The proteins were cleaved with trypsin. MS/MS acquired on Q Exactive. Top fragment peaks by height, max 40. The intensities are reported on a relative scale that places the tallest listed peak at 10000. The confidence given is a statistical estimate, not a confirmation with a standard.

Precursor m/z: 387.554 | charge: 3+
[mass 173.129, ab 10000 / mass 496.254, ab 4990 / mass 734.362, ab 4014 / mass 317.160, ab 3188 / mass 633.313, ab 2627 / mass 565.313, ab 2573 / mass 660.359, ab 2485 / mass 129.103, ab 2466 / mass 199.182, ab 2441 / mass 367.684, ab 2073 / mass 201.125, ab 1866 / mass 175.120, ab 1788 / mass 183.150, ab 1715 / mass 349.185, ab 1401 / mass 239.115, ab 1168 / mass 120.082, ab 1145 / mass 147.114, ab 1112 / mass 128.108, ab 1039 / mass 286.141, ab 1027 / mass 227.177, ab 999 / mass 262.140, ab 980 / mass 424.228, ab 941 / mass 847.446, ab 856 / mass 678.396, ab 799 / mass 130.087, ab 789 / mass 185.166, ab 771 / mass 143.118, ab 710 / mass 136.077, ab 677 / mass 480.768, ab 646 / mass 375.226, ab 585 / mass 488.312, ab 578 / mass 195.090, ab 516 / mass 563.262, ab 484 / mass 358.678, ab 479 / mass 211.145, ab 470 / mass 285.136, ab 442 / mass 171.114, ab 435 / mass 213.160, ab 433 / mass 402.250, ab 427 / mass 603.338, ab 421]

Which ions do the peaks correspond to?
y1 +R at 175.120, y3 +SS at 349.185, y4 +F at 496.254, y5 +H at 633.313, y5++ at 317.160, y6 +T at 734.362, y6++ at 367.684, y7 +L at 847.446, y7++ at 424.228, y8++ +L at 480.768, b2 +TV at 201.125, y6-H2O++ at 358.678, a2 at 173.129, int(VL-CO) at 185.166, int(LL-CO) at 199.182, int(VL) at 213.160, int(LL) at 227.177, int(TH) at 239.115, int(HF) at 285.136, Imm-F at 120.082

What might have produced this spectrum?
TVLLTHFSSR (prob. 99%)

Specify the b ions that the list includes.
b2.

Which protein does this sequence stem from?
tRNase Z TRZ2, chloroplastic (TRZ2, Q8L633), residues 312 to 321 (other genes whose proteins hold it: 2).